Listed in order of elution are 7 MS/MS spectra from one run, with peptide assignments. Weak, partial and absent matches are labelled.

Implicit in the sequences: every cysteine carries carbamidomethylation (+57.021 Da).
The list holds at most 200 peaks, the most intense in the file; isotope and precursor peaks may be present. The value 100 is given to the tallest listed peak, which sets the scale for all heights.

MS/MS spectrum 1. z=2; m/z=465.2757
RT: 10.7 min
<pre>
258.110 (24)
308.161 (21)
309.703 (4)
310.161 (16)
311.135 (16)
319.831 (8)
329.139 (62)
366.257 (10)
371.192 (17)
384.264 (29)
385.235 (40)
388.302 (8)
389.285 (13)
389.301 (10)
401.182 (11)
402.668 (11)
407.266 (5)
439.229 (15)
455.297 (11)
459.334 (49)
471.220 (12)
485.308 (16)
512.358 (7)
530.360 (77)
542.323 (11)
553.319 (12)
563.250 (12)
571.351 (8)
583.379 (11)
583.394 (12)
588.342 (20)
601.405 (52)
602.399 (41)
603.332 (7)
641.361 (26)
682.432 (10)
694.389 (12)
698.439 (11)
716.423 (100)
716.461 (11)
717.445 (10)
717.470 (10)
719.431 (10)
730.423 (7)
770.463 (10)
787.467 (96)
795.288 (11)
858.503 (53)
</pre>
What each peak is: 258.110 internal-AAD, 311.135 b4-H2O, 329.139 b4, 385.235 y8-H2O++, 459.334 y4, 471.220 b6, 530.360 y5, 601.405 y6, 716.423 y7, 787.467 y8, 858.503 y9
Likeliest peptide: AAADAAAKLK (0.99)

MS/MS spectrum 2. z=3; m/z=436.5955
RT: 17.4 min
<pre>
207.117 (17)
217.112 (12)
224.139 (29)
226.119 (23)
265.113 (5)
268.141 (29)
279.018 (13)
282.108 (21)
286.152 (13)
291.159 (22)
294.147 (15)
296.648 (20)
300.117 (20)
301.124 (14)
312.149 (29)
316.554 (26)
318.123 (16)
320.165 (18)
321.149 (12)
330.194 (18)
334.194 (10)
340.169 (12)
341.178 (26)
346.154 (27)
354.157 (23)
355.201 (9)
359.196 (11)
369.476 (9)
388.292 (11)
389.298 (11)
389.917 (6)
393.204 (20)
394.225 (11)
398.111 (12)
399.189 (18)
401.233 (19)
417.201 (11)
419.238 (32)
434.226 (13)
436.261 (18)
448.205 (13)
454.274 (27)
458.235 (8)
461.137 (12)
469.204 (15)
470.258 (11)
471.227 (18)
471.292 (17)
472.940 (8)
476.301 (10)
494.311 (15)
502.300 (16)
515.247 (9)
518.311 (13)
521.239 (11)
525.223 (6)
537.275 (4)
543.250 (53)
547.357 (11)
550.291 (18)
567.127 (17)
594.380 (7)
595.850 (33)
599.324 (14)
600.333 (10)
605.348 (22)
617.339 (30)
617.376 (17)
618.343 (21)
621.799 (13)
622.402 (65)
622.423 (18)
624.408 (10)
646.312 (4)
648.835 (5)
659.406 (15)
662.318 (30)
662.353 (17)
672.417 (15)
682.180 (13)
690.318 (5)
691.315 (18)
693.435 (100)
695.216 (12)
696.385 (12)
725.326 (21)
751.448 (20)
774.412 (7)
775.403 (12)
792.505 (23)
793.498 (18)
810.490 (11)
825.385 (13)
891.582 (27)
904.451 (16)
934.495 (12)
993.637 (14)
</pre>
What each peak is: 388.292 y3, 399.189 b4-H2O, 417.201 b4, 595.850 y11-H2O++, 622.402 y5, 693.435 y6, 792.505 y7, 891.582 y8
Likeliest peptide: VSETVVAPHLKK (0.90)

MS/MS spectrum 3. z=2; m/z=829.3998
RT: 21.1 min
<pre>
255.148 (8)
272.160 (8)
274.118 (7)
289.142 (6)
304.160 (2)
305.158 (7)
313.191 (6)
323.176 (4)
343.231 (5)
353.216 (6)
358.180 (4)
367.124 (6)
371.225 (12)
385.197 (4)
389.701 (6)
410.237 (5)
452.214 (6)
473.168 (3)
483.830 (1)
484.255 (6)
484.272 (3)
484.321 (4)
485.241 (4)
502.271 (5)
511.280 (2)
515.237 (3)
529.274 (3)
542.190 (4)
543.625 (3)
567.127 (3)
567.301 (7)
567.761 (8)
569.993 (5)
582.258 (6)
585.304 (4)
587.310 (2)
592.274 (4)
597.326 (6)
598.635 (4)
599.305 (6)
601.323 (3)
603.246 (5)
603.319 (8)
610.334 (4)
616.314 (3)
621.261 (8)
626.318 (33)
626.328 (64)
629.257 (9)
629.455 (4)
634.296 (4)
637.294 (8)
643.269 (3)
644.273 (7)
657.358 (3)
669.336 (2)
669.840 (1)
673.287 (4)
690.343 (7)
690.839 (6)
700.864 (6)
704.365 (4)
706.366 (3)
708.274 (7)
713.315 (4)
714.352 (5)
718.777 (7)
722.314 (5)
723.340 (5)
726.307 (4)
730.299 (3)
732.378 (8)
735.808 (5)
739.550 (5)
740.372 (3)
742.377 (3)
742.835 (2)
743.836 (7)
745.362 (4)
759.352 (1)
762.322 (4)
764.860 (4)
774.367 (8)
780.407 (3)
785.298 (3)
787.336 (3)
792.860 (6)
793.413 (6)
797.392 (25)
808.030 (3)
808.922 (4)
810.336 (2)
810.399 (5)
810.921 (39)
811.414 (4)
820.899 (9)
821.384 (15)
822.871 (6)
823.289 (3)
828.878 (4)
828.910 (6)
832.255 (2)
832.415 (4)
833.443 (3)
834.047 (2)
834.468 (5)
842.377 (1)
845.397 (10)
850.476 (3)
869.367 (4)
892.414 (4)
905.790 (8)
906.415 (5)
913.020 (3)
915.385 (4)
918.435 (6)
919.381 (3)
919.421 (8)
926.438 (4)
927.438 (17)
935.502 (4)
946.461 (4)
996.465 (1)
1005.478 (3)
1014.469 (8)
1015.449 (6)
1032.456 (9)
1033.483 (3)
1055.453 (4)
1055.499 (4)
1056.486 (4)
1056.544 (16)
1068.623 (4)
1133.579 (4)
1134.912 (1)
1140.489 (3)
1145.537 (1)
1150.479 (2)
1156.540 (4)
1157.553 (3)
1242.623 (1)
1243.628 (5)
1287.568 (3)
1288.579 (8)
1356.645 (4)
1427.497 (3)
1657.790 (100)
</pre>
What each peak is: 272.160 b3, 304.160 y2, 353.216 b4-H2O, 371.225 b4, 452.214 internal-PPQE, 484.255 b5-H2O, 502.271 b5, 529.274 y4, 585.304 b6-H2O, 603.319 b6, 626.328 y5, 644.273 y11++, 714.352 b7-H2O, 723.340 y6-NH3, 740.372 y6, 797.392 y7, 820.899 precursor-NH3++, 918.435 b9, 926.438 y8, 1014.469 b10-H2O, 1015.449 b10-NH3, 1032.456 b10, 1156.540 y10, 1157.553 y10 13C, 1287.568 y11, 1657.790 precursor
Likeliest peptide: IGTVMTEEGNPPQER (0.99)

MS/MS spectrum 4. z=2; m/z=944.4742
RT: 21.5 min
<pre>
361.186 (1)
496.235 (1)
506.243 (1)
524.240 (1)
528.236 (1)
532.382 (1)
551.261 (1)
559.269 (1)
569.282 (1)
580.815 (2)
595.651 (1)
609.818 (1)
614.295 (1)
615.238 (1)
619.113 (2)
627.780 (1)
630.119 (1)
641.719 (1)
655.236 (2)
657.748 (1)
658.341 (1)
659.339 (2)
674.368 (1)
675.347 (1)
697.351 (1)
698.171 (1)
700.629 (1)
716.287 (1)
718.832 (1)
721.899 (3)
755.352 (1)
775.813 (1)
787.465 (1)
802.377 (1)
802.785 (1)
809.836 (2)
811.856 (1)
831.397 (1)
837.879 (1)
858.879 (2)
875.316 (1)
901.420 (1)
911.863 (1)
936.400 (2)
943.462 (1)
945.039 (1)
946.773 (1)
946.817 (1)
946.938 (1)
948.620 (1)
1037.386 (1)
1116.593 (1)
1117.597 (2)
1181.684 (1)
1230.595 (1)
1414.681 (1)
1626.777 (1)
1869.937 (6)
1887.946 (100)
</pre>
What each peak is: 361.186 y3, 559.269 b5, 658.341 b6, 755.352 b7-H2O, 901.420 b9, 1230.595 y12, 1414.681 b14, 1887.946 precursor
Likeliest peptide: ENTTIVDGAGQKAEIDAR (0.60)

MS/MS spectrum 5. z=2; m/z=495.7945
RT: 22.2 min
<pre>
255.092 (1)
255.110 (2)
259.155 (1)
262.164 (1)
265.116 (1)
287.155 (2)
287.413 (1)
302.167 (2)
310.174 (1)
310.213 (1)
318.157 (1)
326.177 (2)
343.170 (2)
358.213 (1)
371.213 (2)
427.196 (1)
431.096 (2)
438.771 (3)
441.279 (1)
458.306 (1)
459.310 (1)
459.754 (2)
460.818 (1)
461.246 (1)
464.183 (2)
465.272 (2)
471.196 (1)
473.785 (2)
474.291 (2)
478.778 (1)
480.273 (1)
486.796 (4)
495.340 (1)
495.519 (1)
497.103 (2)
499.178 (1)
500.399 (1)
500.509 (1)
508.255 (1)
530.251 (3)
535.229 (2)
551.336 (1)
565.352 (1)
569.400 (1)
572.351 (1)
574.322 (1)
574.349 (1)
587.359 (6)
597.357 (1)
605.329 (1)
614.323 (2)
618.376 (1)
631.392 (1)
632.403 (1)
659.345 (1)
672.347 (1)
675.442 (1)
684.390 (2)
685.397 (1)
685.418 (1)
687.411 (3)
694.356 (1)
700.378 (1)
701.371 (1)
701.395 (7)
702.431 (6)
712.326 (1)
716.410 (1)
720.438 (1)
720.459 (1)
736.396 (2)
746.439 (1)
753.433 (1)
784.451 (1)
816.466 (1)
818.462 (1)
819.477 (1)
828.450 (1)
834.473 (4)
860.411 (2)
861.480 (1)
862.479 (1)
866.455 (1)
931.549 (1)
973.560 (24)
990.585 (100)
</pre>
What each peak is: 287.155 b2-NH3, 343.170 y3-NH3, 461.246 y4, 486.796 precursor-H2O++, 574.322 y5, 631.392 b5, 687.411 y6, 702.431 b6, 816.466 b7, 834.473 y7
Likeliest peptide: RFLLTANR (0.90)

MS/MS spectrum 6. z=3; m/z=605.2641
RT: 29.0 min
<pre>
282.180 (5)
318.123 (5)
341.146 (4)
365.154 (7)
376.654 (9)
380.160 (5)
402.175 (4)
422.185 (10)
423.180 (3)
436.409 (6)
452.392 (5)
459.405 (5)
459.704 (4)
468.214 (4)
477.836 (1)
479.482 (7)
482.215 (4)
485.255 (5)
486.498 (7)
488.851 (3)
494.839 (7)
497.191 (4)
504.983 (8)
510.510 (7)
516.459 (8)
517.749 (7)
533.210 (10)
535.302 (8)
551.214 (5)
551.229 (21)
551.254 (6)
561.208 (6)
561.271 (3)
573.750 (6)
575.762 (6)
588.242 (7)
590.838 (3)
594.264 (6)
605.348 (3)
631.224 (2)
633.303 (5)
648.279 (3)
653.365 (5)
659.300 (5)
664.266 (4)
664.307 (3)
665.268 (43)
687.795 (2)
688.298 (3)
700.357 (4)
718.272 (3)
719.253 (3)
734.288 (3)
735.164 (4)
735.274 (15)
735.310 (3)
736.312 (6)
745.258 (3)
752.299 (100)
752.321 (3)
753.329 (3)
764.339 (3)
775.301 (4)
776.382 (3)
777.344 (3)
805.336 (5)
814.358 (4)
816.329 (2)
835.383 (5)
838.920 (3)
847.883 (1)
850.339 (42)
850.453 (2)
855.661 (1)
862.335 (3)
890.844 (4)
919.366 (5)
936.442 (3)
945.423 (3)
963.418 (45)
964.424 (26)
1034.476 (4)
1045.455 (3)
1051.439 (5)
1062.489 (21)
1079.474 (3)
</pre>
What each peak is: 318.123 y2-NH3, 376.654 y6++, 402.175 internal-TYH, 422.185 y3, 482.215 b8++, 533.210 y4-H2O, 551.229 y4, 588.242 b5, 665.268 y5, 687.795 b12-H2O++, 688.298 b12-NH3++, 734.288 y6-H2O, 735.274 y6-NH3, 735.310 b6, 752.299 y6, 814.358 y13++, 850.339 b7, 963.418 b8, 964.424 b8 13C, 1062.489 b9, 1079.474 y9
Likeliest peptide: GETYHFDIVSNESCR (0.99)

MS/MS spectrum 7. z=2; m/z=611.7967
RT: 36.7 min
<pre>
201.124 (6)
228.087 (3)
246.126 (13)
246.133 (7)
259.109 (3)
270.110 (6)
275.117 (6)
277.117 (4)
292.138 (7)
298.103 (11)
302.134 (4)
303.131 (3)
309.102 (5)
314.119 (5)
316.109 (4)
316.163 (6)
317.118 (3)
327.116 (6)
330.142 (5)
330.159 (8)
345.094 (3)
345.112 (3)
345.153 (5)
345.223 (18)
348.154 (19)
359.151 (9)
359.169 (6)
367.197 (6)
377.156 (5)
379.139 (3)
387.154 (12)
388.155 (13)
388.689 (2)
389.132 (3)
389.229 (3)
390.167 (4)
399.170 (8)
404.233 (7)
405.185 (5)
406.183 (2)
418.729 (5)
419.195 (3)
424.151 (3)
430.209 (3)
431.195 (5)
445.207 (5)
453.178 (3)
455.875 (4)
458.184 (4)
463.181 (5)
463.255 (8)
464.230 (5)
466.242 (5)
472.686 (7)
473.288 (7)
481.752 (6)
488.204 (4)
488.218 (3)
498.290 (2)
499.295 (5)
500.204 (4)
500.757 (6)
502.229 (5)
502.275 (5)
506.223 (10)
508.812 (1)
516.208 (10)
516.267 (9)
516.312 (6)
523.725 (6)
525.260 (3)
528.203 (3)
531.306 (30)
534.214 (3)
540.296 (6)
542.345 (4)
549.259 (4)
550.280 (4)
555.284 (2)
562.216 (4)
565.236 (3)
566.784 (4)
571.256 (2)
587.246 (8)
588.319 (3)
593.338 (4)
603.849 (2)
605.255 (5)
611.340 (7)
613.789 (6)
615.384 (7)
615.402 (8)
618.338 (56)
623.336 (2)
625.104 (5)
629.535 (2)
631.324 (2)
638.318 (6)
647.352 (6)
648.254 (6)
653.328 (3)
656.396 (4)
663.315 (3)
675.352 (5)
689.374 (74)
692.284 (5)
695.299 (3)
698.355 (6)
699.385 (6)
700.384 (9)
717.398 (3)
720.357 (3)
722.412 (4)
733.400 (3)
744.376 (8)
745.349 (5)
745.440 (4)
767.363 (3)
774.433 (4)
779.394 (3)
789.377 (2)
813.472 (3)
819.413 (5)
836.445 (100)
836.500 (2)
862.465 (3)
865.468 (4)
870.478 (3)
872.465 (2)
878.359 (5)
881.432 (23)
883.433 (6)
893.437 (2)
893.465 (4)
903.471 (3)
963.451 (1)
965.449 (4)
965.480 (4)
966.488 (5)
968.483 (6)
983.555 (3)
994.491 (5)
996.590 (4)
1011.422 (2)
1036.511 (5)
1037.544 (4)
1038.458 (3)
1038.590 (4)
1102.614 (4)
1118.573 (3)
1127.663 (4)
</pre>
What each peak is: 330.142 internal-AEF-H2O, 345.153 internal-ASW, 345.223 y3, 348.154 internal-AEF, 387.154 b4, 418.729 y7++, 419.195 internal-AEFA, 463.181 internal-DAEF, 506.223 a5, 516.208 b5-H2O, 531.306 y4, 534.214 b5, 587.246 b6-H2O, 605.255 b6, 618.338 y5, 689.374 y6, 692.284 b7, 819.413 y7-NH3, 836.445 y7, 878.359 b8, 965.480 y8, 966.488 y8 13C, 1036.511 y9
Likeliest peptide: ADAEFASWVAR (0.99)

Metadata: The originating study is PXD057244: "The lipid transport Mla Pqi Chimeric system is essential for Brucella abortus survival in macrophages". The sample derives from Brucella abortus. Cells lysed with DDM buffer and sonicated; avidin blocking; MpcA-StrepTag affinity purification on MagStrep XT beads; FASP tryptic digestion; LC-MS/MS on a timsTOF Pro. Experimental condition: material: cell lysate; extract: Strep-tag affinity pull-down of MpcA (MagStrep XT beads). The digestion used trypsin. What were the spectra measured on? timsTOF Pro.